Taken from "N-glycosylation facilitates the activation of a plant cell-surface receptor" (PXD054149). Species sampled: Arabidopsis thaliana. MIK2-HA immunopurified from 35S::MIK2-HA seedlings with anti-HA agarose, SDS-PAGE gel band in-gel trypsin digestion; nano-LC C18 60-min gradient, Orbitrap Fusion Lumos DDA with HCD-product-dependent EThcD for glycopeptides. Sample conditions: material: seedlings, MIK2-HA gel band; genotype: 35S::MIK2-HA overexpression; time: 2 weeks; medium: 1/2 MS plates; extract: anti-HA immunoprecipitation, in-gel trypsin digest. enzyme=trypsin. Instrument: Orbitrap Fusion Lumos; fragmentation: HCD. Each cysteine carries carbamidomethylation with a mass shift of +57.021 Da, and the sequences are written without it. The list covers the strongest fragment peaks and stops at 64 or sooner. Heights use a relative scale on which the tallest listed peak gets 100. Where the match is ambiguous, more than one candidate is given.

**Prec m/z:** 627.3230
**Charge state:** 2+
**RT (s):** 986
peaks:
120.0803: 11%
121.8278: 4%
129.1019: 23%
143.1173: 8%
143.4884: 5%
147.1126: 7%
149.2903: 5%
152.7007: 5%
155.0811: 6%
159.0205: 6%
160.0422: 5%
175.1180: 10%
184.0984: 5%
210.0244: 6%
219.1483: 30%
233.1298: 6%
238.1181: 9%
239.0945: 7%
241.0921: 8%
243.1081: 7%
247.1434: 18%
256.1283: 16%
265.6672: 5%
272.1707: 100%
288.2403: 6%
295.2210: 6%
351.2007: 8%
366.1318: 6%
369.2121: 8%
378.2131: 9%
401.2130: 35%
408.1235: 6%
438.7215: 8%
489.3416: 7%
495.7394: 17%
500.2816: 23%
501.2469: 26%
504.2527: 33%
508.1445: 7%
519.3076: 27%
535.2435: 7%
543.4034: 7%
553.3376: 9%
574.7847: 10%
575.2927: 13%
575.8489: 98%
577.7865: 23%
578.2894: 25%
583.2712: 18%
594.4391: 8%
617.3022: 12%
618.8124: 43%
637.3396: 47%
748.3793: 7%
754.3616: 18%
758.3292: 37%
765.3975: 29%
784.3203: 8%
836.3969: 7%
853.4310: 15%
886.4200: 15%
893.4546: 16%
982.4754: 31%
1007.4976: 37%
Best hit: VFNQQHVEPR - very strong
Mods: none
Formula: C55H84N18O16
Theoretical neutral mass: 1252.6313 Da
Precursor error: +0.1 ppm
Cleavages seen: 9 of 9
Residues whose order the peaks leave open: none
Peak identities:
* 175.1180 = y1
* 272.1707 = y2
* 401.2130 = y3
* 500.2816 = y4
* 637.3396 = y5
* 765.3975 = y6
* 893.4546 = y7
* 1007.4976 = y8
* 504.2527 = y8^2+
* 577.7865 = y9^2+
* 247.1434 = b2
* 617.3022 = b5
* 754.3616 = b6
* 853.4310 = b7
* 982.4754 = b8
* 438.7215 = y7-17^2+
* 495.7394 = y8-17^2+
* 836.3969 = b7-17
* 219.1483 = a2
* 618.8124 = parent-17^2+
* 243.1081 = internal-NQ
* 120.0803 = F immonium
* 578.2894 = y9^2+ M+1
Likely also present: GPTIKPCPPCK [z=2] - y1 147.1126, b2 155.0811, b3 256.1283, b4 369.2121, y4 501.2469, y6 758.3292, y7 886.4200